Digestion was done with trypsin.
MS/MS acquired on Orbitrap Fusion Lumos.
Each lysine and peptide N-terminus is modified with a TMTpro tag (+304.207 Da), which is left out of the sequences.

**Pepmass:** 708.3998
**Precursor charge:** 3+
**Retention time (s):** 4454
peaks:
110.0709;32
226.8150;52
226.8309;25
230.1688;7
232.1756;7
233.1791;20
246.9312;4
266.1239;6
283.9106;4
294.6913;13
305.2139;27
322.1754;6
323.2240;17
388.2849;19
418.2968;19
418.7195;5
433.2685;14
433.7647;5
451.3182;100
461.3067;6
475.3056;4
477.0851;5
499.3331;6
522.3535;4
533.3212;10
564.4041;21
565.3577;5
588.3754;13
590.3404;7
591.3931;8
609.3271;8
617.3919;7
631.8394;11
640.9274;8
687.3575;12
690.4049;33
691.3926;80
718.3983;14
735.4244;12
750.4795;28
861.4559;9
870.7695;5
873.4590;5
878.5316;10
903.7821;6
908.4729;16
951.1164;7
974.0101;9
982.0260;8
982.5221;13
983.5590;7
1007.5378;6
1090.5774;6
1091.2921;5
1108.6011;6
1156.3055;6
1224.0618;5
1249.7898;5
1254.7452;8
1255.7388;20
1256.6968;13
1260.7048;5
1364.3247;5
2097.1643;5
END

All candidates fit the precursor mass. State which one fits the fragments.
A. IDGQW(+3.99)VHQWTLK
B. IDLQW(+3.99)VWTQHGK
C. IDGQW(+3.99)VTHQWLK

C, sequence IDGQW(+3.99)VTHQWLK.

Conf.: high
Fragment assignments: {"imm. H": 110.0709, "cleaved tag": 305.2139, "b1": 418.2968, "y1": 451.3182, "b2": 533.3212, "y2": 564.4041, "b3": 590.3404, "b9++": 687.3575, "a4": 690.4049, "b4": 718.3983, "y3": 750.4795, "y4": 878.5316, "b5": 908.4729, "b6": 1007.5378, "b7-H2O": 1090.5774, "b7": 1108.6011}